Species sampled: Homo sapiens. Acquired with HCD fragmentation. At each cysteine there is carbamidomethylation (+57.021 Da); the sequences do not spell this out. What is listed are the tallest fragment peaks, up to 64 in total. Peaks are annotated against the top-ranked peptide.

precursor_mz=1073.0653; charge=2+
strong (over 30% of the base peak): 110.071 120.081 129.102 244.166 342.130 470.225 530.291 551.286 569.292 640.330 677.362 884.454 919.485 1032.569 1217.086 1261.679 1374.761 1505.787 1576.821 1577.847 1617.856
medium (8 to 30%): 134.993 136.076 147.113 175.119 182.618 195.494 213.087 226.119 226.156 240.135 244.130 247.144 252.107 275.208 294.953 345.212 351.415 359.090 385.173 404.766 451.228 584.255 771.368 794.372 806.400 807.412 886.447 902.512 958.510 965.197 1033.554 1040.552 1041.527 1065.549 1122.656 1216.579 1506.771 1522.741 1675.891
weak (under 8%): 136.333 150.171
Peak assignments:
- 147.11: y1 +K
- 244.17: y2 +P
- 345.21: y3 +T
- 530.29: y5 +GQ
- 677.36: y6 +F
- 806.40: y7 +E
- 919.49: y8 +L
- 1032.57: y9 +I
- 1261.68: y11 +TQ
- 1374.76: y12 +L
- 1505.79: y13 +M
- 1576.82: y14 +A
- 1675.89: y15 +V
- 902.51: y16++ +K
- 213.09: b2 +PD
- 342.13: b3 +E
- 470.23: b4 +K
- 569.29: b5 +V
- 640.33: b6 +A
- 771.37: b7 +M
- 884.45: b8 +L
- 129.10: y1-H2O
- 226.16: y2-H2O
- 958.51: y17-NH3++
- 551.29: b5-H2O
- 120.08: immonium F
Peptide matches:
* PDEKVAMLTQILEFGQTPK (0.99)
Precursor mass error: -1.3 ppm
Matched intensity: 60%
Source protein: Protein FAN (NSMAF, Q92636)
Precursor neutral mass: 2144.116 Da
Stretches of unproven order: P1-D2, T9-Q10, G15-Q16